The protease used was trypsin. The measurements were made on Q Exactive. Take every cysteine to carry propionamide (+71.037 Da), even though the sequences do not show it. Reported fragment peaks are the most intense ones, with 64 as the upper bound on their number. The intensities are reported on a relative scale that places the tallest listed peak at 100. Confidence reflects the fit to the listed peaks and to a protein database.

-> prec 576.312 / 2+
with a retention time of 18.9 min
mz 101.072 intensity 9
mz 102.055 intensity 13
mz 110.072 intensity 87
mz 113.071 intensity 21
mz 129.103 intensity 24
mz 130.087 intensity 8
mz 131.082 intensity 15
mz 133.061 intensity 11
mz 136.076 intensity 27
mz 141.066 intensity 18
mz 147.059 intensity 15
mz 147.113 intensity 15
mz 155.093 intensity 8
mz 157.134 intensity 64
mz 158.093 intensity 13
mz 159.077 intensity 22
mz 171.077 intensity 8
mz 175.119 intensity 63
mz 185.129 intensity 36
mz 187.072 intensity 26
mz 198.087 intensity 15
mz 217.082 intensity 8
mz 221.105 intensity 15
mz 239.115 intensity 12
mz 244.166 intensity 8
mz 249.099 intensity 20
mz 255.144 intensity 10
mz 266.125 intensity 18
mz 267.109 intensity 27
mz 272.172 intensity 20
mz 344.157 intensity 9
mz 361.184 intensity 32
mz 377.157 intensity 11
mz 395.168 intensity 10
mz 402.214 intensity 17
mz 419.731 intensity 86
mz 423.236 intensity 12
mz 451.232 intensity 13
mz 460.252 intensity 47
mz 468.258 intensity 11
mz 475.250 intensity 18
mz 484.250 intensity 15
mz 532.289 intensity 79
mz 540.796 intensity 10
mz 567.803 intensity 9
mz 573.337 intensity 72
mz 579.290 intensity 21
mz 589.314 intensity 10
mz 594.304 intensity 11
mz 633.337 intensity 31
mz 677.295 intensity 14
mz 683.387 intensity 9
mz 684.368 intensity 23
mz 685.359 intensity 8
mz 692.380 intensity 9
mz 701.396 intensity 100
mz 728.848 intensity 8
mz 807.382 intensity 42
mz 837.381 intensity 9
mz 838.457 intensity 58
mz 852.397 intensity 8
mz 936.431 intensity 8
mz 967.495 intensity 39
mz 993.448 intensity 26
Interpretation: ALEHQIVGER (firm)
Monoisotopic mass: 1150.6095 Da; Share of listed intensity explained: 64%; Cleavages seen: 8 of 9; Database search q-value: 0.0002; Observed mass: 1150.609 Da
Fragment ions:
701.396	y6
110.072	imm(H)
419.731	y7++
573.337	y5
157.134	a2
175.119	y1
838.457	y7
460.252	y4
967.495	y8
185.129	b2
361.184	y3
267.109	int(EH)
187.072	int(GE)
684.368	y6-NH3
579.290	b5
249.099	int(EH-H2O)
266.125	int(HQ)
475.250	y8-H2O++
484.250	y8++
158.093	y1-NH3
451.232	b4
102.055	imm(E)
423.236	a4
239.115	int(EH-CO)
377.157	int(EHQ-H2O)
540.796	y9++
395.168	int(EHQ)
101.072	imm(Q)
683.387	y6-H2O
567.803	p-NH3++
344.157	y3-NH3
692.380	b6
Likely interfering peptide: GTGECTPYPR [z=2] - b2 159.077, y2 272.172, y4 532.289, y5 633.337, y6 807.382, y7 936.431, y8 993.448